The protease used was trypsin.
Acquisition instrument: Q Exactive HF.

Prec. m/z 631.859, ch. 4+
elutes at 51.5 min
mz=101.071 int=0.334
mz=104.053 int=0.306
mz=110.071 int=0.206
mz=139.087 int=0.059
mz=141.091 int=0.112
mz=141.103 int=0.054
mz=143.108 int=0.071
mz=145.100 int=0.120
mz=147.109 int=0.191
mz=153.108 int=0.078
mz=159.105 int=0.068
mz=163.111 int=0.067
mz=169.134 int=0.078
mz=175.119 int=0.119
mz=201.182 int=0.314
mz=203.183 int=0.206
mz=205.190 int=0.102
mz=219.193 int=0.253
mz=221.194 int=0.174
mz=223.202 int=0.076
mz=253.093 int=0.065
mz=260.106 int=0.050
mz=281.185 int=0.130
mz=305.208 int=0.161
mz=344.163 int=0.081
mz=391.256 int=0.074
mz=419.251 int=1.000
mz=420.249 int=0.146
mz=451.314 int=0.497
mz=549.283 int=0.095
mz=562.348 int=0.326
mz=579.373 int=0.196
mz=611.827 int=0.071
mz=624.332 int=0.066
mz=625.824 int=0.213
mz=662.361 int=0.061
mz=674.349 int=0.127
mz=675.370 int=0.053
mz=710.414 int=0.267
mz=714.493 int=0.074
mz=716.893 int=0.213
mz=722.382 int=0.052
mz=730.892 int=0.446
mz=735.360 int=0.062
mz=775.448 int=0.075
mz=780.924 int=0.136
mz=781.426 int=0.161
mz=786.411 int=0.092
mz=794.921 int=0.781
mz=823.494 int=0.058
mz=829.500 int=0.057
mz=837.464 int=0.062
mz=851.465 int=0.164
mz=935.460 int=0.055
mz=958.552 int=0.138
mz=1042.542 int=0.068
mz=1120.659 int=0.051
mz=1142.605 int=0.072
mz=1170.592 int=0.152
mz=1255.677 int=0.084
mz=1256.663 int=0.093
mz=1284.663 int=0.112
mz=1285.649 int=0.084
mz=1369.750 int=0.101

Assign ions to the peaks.
419.251 is b1, 794.921 is b11(2+), 451.314 is y1, 730.892 is b10(2+), 101.071 is imm. Q, 562.348 is y2-NH3, 104.053 is imm. M, 710.414 is y3, 625.824 is b8(2+), 579.373 is y2, 851.465 is b12(2+), 674.349 is b9(2+), 786.411 is b11-NH3(2+), 391.256 is a1, 823.494 is y4, 722.382 is b10-NH3(2+), 260.106 is internal-MQ

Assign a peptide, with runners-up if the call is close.
[+304.2054]-NPSTNFREPLQLLMQK[+304.2054] (99%)

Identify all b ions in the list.
b1, b8, b9, b10, b11 and b12.

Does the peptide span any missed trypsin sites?
The peptide has 1, after R7.

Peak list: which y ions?
y1, y2, y3 and y4.